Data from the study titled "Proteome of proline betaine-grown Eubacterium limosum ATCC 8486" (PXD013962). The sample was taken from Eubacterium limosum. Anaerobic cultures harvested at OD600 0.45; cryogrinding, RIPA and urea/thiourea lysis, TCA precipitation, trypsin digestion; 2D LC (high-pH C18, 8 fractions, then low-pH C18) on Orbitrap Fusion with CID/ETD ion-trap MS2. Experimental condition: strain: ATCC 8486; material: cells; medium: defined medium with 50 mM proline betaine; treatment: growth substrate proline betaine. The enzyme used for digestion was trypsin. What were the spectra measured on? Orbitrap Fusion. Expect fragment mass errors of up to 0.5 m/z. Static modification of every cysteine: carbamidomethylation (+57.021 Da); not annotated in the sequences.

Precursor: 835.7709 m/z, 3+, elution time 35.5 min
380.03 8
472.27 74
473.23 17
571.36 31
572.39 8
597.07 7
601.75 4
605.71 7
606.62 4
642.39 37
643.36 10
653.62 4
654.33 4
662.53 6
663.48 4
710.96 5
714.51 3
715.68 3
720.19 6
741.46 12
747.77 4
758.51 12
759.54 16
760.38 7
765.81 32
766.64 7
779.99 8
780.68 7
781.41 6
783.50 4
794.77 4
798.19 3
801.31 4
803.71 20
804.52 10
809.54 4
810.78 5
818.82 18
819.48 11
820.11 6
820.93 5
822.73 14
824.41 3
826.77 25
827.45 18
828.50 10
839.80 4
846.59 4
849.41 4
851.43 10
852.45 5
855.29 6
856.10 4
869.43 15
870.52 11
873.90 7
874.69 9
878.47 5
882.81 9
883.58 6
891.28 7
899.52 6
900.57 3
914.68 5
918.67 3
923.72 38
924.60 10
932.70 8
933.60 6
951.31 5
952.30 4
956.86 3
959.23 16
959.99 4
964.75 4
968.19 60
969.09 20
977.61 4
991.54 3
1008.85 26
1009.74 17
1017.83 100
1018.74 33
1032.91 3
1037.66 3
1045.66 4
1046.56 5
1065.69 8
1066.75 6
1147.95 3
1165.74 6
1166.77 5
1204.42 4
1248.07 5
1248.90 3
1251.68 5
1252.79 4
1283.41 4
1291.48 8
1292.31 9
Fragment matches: 472.27 (y4), 473.23 (y4 M+1), 571.36 (y5), 572.39 (y5 M+1), 642.39 (y6), 643.36 (y6 M+1), 741.46 (y7), 818.82 (y16++), 828.50 (y8), 851.43 (b8-H2O), 852.45 (b8-H2O M+1), 869.43 (b8), 882.81 (y18++ or b17++), 899.52 (y9), 900.57 (y9 M+1), 923.72 (b18-H2O++), 959.23 (b19-H2O++), 968.19 (b19++), 1017.83 (b20++), 1251.68 (b12), 1252.79 (b12 M+1)
Top candidate: VTVDYYGAPTAINQLASVAVPEAR (confident)
Formula: C112H177N29O36
Mass error: -0.1 ppm
Matched intensity: 45%
Bond coverage: 8 of 23
From protein: Ribosome-recycling factor (frr, A0AAC9QXQ1)
Species: Eubacterium limosum
Precursor neutral mass: 2504.291 Da